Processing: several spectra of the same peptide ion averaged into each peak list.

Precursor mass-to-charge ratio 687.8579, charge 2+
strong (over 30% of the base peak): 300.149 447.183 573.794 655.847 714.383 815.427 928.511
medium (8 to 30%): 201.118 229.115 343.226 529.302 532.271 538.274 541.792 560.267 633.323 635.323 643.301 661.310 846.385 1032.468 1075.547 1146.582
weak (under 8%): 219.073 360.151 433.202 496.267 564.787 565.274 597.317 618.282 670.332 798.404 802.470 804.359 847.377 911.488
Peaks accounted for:
201.118,a2
219.073,internal AM[Oxidation]
229.115,b2
300.149,b3
343.226,y3
433.202,internal AM[Oxidation]IT
447.183,b4
496.267,b5-CH4SO
529.302,y4
532.271,a5
538.274,y9^2
541.792,y10-CH4SO^2
560.267,b5
564.787,y10-H2O^2
565.274,y10-NH3^2
573.794,y10^2
597.317,b6-CH4SO
633.323,a6
643.301,b6-H2O
655.847,prec-CH4SO^2
661.310,b6
714.383,y6
798.404,y7-NH3
815.427,y7
846.385,b8
847.377,b8 iso1
911.488,y8-NH3
928.511,y8
1032.468,b9
1075.547,y9
1146.582,y10
Matches:
#1 DLAM[Oxidation]ITGQWPVK, 99%
Modifications: oxidation on M4
Formula: C62H99N15O18S
Backbone bonds with an ion: 7 of 11
Order taken from the database: D1-L2, G7-Q8, P10-K12

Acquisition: This sample is of Zea mays origin. The data were collected using CID fragmentation.